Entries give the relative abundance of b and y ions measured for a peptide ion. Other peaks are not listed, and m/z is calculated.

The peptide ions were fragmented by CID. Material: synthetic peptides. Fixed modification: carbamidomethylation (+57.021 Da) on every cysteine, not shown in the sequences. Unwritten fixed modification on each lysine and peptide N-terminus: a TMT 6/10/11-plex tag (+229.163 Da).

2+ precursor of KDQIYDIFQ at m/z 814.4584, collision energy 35
[294.1448, 2] (y2+), [472.3025, 3] (b4++), [553.8342, 5] (b5++),
[587.4281, 1] (b1+), [611.3476, 100] (b6++), [667.8896, 54] (b7++),
[685.3192, 2] (y5+), [702.4550, 13] (b2+), [741.4238, 48] (b8++),
[926.4618, 2] (y7+), [943.5977, 3] (b4+), [1106.6610, 3] (b5+),
[1221.6880, 3] (b6+), [1334.7720, 5] (b7+), [1481.8405, 2] (b8+)